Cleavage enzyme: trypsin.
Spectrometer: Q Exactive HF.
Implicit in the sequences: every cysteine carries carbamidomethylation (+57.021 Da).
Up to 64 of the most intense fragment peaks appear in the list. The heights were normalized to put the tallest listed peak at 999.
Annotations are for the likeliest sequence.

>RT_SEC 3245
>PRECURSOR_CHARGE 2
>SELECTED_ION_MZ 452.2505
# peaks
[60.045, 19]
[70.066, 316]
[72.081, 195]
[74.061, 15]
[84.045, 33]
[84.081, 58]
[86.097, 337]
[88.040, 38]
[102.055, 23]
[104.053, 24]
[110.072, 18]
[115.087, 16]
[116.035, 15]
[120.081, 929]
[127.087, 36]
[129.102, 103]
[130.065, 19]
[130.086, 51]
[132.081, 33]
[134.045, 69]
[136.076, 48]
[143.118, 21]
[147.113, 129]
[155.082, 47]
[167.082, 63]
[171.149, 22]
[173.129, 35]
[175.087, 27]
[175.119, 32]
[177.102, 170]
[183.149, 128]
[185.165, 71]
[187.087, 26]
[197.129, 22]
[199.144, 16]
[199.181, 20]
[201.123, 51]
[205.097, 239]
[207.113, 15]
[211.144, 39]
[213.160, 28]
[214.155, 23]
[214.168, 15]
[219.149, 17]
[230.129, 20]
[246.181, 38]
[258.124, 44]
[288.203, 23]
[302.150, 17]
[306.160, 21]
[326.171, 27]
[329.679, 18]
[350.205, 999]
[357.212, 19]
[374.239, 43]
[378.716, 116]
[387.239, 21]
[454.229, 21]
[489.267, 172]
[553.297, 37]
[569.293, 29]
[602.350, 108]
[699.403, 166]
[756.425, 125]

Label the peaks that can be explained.
147.11 y1; 246.18 y2; 374.24 y3; 489.27 y4; 602.35 y5; 699.40 y6; 350.21 y6^2; 756.43 y7; 378.72 y7^2; 205.10 b2; 302.15 b3; 129.10 y1-H2O; 130.09 y1-NH3; 357.21 y3-NH3; 187.09 b2-H2O; 177.10 a2; 127.09 int(GP-CO); 155.08 int(GP); 183.15 int(PI-CO); 211.14 int(PI); 326.17 int(PID); 454.23 int(PIDQ); 553.30 int(PIDQV); 70.07 P immonium; 72.08 V immonium; 84.05 Q-NH3 immonium; 84.08 K-NH3 immonium; 86.10 L/I immonium; 88.04 D immonium; 120.08 F immonium

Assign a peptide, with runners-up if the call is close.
{"FGPIDQVK": 0.99}

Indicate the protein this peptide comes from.
Cytoplasmic protein (CNAG_04005, J9VP92), residues 366 to 373.

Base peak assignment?
Peak m/z 350.205 -> y6^2: the last 6 residues (PIDQVK), charge 2+.

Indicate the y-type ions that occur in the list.
y1, y2, y3, y4, y5, y6 and y7.

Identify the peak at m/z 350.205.
Assignment for m/z 350.205: y6^2, i.e. the last 6 residues (PIDQVK), charge 2+.